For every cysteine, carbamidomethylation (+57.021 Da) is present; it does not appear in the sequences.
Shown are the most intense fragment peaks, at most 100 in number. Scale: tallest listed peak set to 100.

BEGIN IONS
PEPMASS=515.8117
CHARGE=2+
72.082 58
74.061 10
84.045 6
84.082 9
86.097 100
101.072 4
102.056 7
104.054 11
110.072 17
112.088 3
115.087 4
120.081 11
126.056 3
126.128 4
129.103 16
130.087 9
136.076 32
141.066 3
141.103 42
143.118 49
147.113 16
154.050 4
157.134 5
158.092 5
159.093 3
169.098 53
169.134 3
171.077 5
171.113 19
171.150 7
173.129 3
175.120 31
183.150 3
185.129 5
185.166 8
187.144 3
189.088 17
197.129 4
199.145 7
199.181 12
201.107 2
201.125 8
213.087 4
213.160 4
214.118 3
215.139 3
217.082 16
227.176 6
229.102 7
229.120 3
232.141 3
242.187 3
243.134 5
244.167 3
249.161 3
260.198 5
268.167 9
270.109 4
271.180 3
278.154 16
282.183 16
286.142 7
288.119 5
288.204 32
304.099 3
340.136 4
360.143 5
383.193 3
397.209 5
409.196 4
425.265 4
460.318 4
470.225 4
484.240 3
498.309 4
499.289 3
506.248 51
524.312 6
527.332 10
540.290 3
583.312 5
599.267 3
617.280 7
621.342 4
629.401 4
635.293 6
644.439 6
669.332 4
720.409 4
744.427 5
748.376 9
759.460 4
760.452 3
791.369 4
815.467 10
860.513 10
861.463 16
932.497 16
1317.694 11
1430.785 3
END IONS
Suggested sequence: AVTDALTVLK (99%)
Modifications: none | Calculated monoisotopic mass: 1029.6070 Da | Precursor mass error: +1.8 ppm | Matched intensity: 32% | Protein: 1-acyl-sn-glycerol-3-phosphate acyltransferase (plsC4, A0ABY3ZEJ3) | Species: Streptomyces rimosus | Precursor neutral mass: 1029.609 Da
Assignments: 72.082 immonium V | 74.061 immonium T | 84.082 immonium K-NH3 | 86.097 immonium L/I | 129.103 y1-H2O | 130.087 y1-NH3 | 143.118 a2 | 147.113 y1 | 171.113 b2 | 242.187 y2-H2O | 244.167 a3 | 260.198 y2 | 270.109 int(TDA-H2O) | 288.119 int(TDA) | 460.318 y4 | 644.439 y6 | 759.460 y7 | 860.513 y8

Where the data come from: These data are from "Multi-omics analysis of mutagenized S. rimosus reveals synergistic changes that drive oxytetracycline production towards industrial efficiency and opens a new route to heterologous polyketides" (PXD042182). Taxon: Streptomyces rimosus subsp. rimosus. The sample: material: cells. Proteins were cut into peptides with trypsin. Spectra from Q Exactive HF. Fragments with a clear isotope pattern were recalculated as singly charged ions.